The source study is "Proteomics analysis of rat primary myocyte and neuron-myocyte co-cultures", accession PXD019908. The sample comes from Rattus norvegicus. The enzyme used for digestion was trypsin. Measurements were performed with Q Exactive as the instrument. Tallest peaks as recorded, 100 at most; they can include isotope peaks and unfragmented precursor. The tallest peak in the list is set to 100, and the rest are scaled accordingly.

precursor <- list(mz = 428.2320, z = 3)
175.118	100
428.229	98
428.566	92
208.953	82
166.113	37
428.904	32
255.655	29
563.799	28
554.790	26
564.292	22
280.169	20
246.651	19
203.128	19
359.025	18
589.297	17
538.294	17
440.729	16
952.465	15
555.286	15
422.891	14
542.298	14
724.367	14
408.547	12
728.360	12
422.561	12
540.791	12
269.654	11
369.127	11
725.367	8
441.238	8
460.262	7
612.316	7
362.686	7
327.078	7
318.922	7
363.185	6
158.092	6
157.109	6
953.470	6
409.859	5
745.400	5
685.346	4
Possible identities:
1. EK[+42.0470]THGEVERR, probability 85%
Modifications: trimethylation on K2
Chemical formula: C53H91N19O18
Error: -3.7 ppm
Bonds covered: 5 of 9
Residues whose order the peaks leave open: E1-H4, G5-E6
Explained peaks:
157.109,y1-H2O
158.092,y1-NH3
166.113,y2²⁺
175.118,y1
269.654,b4²⁺
280.169,y4²⁺
362.686,b6²⁺
363.185,b6²⁺ 13C
422.561,p-NH3³⁺
460.262,y3
538.294,b4
542.298,y4-NH3
554.790,b9²⁺
724.367,b6
725.367,b6 13C
728.360,y6-NH3
745.400,y6
952.465,b8
953.470,b8 13C